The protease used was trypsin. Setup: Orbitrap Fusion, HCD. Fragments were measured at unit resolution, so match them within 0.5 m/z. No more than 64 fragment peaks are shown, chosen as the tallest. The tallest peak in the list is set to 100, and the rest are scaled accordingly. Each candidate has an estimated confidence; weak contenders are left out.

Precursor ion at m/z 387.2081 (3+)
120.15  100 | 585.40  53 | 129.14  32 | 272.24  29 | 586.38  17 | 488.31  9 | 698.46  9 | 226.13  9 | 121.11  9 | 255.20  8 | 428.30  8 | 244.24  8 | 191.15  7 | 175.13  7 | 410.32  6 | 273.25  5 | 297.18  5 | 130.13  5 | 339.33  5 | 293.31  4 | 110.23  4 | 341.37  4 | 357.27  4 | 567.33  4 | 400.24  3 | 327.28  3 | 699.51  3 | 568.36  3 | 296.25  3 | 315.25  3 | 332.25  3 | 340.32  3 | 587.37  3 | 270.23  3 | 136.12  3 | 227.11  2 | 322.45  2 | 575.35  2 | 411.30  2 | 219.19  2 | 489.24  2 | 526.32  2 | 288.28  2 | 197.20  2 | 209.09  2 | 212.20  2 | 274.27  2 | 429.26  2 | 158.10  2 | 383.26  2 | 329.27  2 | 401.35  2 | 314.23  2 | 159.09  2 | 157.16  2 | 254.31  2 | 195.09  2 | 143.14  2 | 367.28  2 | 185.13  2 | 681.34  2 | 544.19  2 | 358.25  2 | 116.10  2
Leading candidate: FADKLPSEPR (confidence 0.99)
PTMs: none | Precursor error: -0.7 ppm | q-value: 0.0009 | Precursor neutral mass: 1158.602 Da
Fragment annotation:
120.15  100 <immonium F> | 585.40  53 <y5> | 129.14  32 <none> | 272.24  29 <y2> | 586.38  17 <y5 isotope> | 488.31  9 <y4> | 698.46  9 <y6> | 226.13  9 <none> | 121.11  9 <none> | 255.20  8 <y2-NH3> | 428.30  8 <none> | 244.24  8 <none> | 191.15  7 <a2> | 175.13  7 <y1> | 410.32  6 <none> | 273.25  5 <none> | 297.18  5 <none> | 130.13  5 <none> | 339.33  5 <none> | 293.31  4 <y5++> | 110.23  4 <none> | 341.37  4 <none> | 357.27  4 <none> | 567.33  4 <y5-H2O> | 400.24  3 <none> | 327.28  3 <none> | 699.51  3 <y6 isotope> | 568.36  3 <none> | 296.25  3 <none> | 315.25  3 <none> | 332.25  3 <none> | 340.32  3 <none> | 587.37  3 <none> | 270.23  3 <none> | 136.12  3 <none> | 227.11  2 <none> | 322.45  2 <none> | 575.35  2 <b5> | 411.30  2 <none> | 219.19  2 <b2> | 489.24  2 <y4 isotope> | 526.32  2 <none> | 288.28  2 <none> | 197.20  2 <none> | 209.09  2 <none> | 212.20  2 <none> | 274.27  2 <none> | 429.26  2 <none> | 158.10  2 <none> | 383.26  2 <none> | 329.27  2 <none> | 401.35  2 <none> | 314.23  2 <none> | 159.09  2 <none> | 157.16  2 <none> | 254.31  2 <none> | 195.09  2 <none> | 143.14  2 <none> | 367.28  2 <none> | 185.13  2 <none> | 681.34  2 <none> | 544.19  2 <none> | 358.25  2 <none> | 116.10  2 <none>